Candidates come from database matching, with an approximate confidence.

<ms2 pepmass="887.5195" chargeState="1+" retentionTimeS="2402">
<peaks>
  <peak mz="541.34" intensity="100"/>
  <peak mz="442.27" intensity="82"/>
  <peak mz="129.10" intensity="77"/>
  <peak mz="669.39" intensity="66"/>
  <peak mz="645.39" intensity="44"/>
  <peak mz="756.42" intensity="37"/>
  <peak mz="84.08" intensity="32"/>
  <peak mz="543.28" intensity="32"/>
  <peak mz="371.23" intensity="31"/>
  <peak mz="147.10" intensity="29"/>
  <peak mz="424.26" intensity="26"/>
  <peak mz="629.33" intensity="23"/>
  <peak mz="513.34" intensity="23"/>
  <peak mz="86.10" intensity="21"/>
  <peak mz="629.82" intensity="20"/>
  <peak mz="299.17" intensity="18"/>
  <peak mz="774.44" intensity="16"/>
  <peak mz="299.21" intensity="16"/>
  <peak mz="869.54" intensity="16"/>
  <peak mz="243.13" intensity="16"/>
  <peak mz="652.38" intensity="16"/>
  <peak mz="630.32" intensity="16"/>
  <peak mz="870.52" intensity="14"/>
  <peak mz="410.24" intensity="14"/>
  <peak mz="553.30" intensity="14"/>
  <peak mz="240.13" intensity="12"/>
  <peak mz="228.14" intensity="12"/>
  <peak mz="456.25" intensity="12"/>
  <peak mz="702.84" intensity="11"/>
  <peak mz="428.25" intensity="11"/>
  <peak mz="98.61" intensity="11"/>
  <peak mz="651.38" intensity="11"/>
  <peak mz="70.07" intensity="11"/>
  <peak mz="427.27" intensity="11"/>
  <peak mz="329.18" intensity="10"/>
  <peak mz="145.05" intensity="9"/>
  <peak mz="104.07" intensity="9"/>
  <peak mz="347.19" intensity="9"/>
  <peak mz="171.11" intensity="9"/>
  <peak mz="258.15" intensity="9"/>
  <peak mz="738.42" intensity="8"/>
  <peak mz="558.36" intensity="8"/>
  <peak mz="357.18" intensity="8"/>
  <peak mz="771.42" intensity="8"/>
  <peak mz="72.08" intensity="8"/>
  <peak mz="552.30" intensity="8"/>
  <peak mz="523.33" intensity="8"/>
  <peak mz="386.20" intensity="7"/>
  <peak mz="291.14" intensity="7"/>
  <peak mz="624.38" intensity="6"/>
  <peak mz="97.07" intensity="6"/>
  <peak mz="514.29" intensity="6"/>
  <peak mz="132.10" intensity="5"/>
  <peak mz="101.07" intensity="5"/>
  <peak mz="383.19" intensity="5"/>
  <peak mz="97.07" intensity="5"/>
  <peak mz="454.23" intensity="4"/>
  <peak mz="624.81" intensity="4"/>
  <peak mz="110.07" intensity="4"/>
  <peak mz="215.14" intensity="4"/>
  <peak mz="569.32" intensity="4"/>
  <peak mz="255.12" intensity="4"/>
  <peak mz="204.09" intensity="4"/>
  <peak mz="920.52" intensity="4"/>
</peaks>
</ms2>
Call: IEKAVQSL [99%]
Modified residues: none
Formula: C39H70N10O13
Matched intensity: 61%
Backbone bonds with an ion: 7 of 7
Source protein: Actin-related protein 2/3 complex subunit 5 (ARPC5, O15511)
Peaks accounted for: 72.08 -> imm(V); 84.08 -> imm(K-NH3); 86.10 -> imm(L/I); 101.07 -> imm(Q); 132.10 -> y1; 171.11 -> int. AV; 215.14 -> a2; 228.14 -> int. VQ; 240.13 -> int. EK-H2O; 243.13 -> b2; 258.15 -> int. EK; 299.17 -> int. AVQ; 299.21 -> int. KAV; 329.18 -> y3-H2O; 347.19 -> y3; 371.23 -> b3; 386.20 -> int. AVQS; 424.26 -> b4-H2O; 427.27 -> int. KAVQ; 428.25 -> y4-H2O; 442.27 -> b4; 513.34 -> a5; 523.33 -> b5-H2O; 541.34 -> b5; 645.39 -> y6; 651.38 -> b6-H2O; 669.39 -> b6; 738.42 -> b7-H2O; 756.42 -> b7; 774.44 -> y7

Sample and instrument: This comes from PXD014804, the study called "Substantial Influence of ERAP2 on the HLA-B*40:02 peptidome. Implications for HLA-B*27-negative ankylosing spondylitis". Species sampled: Homo sapiens. Recorded for this sample: strain: HMy2.C1R transfected with HLA-B*40:02; material: B lymphoblastoid cells; extract: HLA class I-bound peptides (W6/32 immunoaffinity, acid elution). The workflow contained no protease digestion step. Spectra from Q Exactive, fragmentation method HCD.